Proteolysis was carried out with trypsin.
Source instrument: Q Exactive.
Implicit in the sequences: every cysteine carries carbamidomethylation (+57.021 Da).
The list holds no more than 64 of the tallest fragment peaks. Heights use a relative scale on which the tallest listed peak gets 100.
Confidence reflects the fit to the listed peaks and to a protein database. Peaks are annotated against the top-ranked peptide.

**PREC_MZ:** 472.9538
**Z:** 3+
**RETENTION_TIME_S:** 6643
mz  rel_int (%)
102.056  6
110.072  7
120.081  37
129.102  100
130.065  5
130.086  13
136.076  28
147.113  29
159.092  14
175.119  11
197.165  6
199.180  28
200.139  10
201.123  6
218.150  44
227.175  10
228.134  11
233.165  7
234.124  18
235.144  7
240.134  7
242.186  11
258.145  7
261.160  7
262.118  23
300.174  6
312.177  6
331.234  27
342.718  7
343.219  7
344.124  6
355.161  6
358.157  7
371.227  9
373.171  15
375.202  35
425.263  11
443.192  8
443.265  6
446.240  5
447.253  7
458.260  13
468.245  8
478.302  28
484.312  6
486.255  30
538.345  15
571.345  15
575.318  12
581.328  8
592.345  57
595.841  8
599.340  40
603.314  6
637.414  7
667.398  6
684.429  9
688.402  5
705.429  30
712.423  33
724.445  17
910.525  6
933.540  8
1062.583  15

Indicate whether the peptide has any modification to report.
Negative.

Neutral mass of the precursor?
(m/z − 1.00728) × 3 = 1415.840 Da.

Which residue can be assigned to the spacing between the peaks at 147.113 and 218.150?
The peaks are 71.037 apart, matching alanine (A) with residue mass 71.037.

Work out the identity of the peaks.
147.113 y1
218.150 y2
331.234 y3
478.302 y4
592.345 y5
705.429 y6
933.540 y8
1062.583 y9
595.841 y10(2+)
227.175 b2
484.312 b4
599.340 b5
300.174 b5(2+)
712.423 b6
129.102 y1-H2O
130.086 y1-NH3
200.139 y2-H2O
201.123 y2-NH3
575.318 y5-NH3
688.402 y6-NH3
581.328 b5-H2O
199.180 a2
571.345 a5
684.429 a6
228.134 internal LN
233.165 internal FL-CO
234.124 internal NF-CO
240.134 internal KE-H2O
242.186 internal LK
258.145 internal KE
261.160 internal FL
262.118 internal NF
355.161 internal KED-H2O
371.227 internal LKE
373.171 internal KED
375.202 internal LNF
446.240 internal NFLA
486.255 internal LKED
102.056 immonium E
120.081 immonium F

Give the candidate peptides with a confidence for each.
ILKEDILNFLAK
Assignment confidence: 0.99
Close rivals: none

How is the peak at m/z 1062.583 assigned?
The identity of the m/z 1062.583 peak is y9: the last 9 residues (EDILNFLAK), charge 1+.